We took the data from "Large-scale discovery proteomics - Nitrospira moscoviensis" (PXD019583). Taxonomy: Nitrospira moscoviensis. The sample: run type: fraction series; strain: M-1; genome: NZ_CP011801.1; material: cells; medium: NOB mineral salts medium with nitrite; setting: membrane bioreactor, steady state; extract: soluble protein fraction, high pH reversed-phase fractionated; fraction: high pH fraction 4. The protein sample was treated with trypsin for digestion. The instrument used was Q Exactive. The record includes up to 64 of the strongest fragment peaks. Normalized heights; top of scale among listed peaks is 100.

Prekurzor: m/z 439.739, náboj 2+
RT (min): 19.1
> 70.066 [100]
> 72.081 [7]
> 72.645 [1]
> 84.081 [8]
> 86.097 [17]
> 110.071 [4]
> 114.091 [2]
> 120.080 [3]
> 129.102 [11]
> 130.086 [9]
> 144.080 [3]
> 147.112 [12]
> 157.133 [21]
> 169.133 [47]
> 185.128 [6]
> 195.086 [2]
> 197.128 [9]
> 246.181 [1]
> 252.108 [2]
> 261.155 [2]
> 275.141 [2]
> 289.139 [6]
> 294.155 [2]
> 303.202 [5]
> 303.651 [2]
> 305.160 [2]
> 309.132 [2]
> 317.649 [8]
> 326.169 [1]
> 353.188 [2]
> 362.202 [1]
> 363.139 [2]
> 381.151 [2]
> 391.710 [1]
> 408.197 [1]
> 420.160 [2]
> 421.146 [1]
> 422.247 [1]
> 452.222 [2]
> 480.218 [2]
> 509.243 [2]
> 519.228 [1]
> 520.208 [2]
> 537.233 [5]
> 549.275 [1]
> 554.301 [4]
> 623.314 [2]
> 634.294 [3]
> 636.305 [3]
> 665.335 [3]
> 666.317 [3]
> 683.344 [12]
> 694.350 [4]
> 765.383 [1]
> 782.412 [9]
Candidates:
1) AIAGGFTNK (prob. 98%)
Chemical formula: C39H63N11O12 | Theoretical neutral mass: 877.4658 Da | Backbone bonds with an ion: 5 of 8 | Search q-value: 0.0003 | Protein: Uncharacterized protein (NITMOv2_0210, A0A0K2G711) | Position in protein: 250-258 | Protein's organism: Nitrospira moscoviensis | Order not shown by the fragments: A1-I2, G4-F6
Fragment ions:
> 70.066 [100] ?
> 72.081 [7] ?
> 72.645 [1] ?
> 84.081 [8] imm(K-NH3)
> 86.097 [17] imm(L/I)
> 110.071 [4] ?
> 114.091 [2] ?
> 120.080 [3] imm(F)
> 129.102 [11] y1-H2O
> 130.086 [9] y1-NH3
> 144.080 [3] ?
> 147.112 [12] y1
> 157.133 [21] a2
> 169.133 [47] ?
> 185.128 [6] b2
> 195.086 [2] ?
> 197.128 [9] ?
> 246.181 [1] ?
> 252.108 [2] ?
> 261.155 [2] y2
> 275.141 [2] ?
> 289.139 [6] ?
> 294.155 [2] ?
> 303.202 [5] ?
> 303.651 [2] ?
> 305.160 [2] ?
> 309.132 [2] ?
> 317.649 [8] ?
> 326.169 [1] ?
> 353.188 [2] ?
> 362.202 [1] y3
> 363.139 [2] ?
> 381.151 [2] ?
> 391.710 [1] ?
> 408.197 [1] ?
> 420.160 [2] ?
> 421.146 [1] ?
> 422.247 [1] ?
> 452.222 [2] ?
> 480.218 [2] ?
> 509.243 [2] ?
> 519.228 [1] ?
> 520.208 [2] ?
> 537.233 [5] ?
> 549.275 [1] ?
> 554.301 [4] ?
> 623.314 [2] y6
> 634.294 [3] ?
> 636.305 [3] ?
> 665.335 [3] ?
> 666.317 [3] ?
> 683.344 [12] ?
> 694.350 [4] y7
> 765.383 [1] ?
> 782.412 [9] ?